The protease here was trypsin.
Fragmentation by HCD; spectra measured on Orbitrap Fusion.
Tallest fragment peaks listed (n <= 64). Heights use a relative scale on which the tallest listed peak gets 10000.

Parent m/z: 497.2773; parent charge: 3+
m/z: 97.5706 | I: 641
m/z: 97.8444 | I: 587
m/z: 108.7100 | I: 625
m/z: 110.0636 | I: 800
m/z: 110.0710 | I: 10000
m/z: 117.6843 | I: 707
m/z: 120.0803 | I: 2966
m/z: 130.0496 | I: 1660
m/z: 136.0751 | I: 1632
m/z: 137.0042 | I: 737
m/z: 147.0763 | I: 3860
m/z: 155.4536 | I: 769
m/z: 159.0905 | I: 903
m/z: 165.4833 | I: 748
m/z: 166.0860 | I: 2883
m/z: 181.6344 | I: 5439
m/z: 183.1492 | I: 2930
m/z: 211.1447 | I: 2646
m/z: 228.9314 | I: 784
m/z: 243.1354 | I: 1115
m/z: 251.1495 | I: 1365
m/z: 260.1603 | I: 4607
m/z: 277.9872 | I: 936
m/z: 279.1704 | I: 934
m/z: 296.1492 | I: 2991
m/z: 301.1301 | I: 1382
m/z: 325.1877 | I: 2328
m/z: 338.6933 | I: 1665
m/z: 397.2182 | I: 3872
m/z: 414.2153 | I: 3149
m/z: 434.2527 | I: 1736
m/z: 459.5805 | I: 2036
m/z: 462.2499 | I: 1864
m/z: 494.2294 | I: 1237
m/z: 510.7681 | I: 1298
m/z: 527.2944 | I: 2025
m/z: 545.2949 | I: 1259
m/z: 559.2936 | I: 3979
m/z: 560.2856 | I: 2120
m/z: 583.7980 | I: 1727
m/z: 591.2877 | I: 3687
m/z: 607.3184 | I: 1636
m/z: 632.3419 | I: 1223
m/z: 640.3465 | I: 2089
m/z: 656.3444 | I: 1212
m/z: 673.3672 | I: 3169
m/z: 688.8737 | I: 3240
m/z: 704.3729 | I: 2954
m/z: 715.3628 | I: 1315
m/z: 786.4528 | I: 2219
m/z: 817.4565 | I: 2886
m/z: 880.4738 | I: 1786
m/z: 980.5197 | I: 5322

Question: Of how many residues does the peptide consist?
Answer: Peptide length = 12 residues.

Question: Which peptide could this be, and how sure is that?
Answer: LPLNHEILYHLQ [0.99]

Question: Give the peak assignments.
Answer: H immonium at 110.0710 | y2 at 260.1603 | y3 at 397.2182 | y1 at 147.0763 | internal PLNHE at 591.2877 | y11(2+) at 688.8737 | y5 at 673.3672 | internal LYH at 414.2153 | b6 at 704.3729 | a2 at 183.1492 | b7 at 817.4565 | b2 at 211.1447 | internal PLN at 325.1877 | y6 at 786.4528 | y4 at 560.2856 | y10(2+) at 640.3465 | y11(3+) at 459.5805 | internal ILYH at 527.2944 | internal PLNH at 462.2499 | y9(2+) at 583.7980 | y1-17 at 130.0496 | b10-17(2+) at 607.3184 | Y immonium at 136.0751 | internal YH at 301.1301 | internal HL at 251.1495 | y5-17 at 656.3444 | y2-17 at 243.1354